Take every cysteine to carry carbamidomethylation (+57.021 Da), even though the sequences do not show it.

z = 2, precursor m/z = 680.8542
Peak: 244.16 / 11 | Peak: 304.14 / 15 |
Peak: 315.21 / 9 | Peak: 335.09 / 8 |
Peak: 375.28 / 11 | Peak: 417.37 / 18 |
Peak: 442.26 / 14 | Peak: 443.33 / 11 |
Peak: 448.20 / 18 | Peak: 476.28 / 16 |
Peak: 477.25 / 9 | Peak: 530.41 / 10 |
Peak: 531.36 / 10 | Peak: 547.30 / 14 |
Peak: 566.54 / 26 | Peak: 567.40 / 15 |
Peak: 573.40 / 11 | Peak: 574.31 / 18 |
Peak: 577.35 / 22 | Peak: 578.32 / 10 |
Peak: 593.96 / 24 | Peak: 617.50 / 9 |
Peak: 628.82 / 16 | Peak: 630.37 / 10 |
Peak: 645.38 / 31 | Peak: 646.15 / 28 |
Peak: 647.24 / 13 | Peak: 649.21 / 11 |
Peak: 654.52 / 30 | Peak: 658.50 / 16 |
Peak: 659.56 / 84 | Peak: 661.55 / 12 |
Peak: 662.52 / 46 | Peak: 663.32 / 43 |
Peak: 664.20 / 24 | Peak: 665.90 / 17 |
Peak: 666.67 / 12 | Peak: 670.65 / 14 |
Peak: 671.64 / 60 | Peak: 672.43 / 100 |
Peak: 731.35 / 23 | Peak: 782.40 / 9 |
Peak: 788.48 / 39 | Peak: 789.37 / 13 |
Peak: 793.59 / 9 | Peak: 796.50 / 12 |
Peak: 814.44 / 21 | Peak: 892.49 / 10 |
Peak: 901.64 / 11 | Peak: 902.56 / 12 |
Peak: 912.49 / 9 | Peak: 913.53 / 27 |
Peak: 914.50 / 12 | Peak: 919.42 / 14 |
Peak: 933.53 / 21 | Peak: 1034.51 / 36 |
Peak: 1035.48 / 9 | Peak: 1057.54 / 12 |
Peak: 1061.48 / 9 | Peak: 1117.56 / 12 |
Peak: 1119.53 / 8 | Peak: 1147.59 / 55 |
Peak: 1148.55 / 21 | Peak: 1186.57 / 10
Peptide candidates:
1. (+43.01)-MCLVEIEKAPK (45%)
Fragment assignments:
244.16 y_2
315.21 y_3
814.44 y_7
913.53 y_8
1186.57 y_10
593.96 y_10 2+
335.09 b_2
448.20 b_3
547.30 b_4
1117.56 b_9
796.50 y_7-H2O
671.64 prec-H2O 2+
914.50 y_8 isotope

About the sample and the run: Taxon: Mus musculus. Cleavage enzyme: trypsin. MS instrument: Orbitrap Fusion ETD | fragmentation: CID. MS2 resolution: low (0.5 m/z tolerance).